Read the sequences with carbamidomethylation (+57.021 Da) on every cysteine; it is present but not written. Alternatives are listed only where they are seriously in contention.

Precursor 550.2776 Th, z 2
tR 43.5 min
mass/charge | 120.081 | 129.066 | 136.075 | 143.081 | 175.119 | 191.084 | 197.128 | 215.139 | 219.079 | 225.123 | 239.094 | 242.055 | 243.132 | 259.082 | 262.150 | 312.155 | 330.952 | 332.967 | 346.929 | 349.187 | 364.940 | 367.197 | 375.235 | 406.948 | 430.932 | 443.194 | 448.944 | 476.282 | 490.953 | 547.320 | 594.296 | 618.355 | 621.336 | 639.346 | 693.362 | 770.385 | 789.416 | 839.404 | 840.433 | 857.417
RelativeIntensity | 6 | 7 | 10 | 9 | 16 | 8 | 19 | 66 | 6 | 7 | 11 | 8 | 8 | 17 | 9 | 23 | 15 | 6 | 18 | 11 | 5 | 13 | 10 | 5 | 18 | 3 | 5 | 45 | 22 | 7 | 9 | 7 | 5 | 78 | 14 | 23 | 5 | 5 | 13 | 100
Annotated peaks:
175.119: y1
262.150: y2
375.235: y3
476.282: y4
639.346: y5
770.385: y6
857.417: y7
243.132: b2
621.336: y5-H2O
839.404: y7-H2O
225.123: b2-H2O
312.155: b3-H2O
443.194: b4-H2O
215.139: a2
191.084: internal SM-CO
219.079: internal SM
136.075: imm. Y
Assignment: EISMYTLSR
Estimated confidence: 95%
Runners-up: nothing close
Mods: none
Mass error: +2.5 ppm
Measured neutral mass: 1098.541 Da
Residues the ladder does not order: E1-I2

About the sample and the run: Origin (species): Homo sapiens. Tandem mass spectra were obtained by HCD.